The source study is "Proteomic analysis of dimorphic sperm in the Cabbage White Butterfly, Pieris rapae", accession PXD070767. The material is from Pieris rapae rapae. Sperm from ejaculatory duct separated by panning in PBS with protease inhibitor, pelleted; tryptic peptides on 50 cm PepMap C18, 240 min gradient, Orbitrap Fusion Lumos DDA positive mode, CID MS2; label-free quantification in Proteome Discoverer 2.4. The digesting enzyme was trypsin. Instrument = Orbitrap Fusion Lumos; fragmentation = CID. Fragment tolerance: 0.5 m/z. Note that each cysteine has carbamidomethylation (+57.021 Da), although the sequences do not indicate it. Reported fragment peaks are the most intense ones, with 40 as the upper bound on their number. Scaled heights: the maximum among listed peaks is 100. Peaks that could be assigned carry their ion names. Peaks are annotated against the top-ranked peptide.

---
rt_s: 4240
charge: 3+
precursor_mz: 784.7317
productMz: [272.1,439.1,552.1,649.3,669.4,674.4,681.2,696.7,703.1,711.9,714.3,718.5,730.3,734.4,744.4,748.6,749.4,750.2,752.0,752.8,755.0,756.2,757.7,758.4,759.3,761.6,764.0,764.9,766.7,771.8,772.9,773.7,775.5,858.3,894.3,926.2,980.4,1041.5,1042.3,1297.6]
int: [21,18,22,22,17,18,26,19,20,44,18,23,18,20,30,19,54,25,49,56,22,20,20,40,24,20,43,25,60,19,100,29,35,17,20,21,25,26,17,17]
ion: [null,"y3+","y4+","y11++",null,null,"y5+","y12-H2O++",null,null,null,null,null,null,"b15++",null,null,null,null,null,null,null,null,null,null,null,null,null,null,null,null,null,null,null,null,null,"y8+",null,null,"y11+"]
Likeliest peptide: LDKGPATSATLTSEDALQ[Deamidated]LYEK (prob. 90%)
Mods: deamidation on Q18
Calculated mass: 2351.1744 Da
Bond coverage: 6 of 21
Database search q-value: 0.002
Source protein: Pyruvate dehydrogenase E1 component subunit alpha (PIBRA_LOCUS11076, A0A9P0XHB5)
Order not shown by the fragments: L1-L11, T12-E14, A16-L17, Y20-K22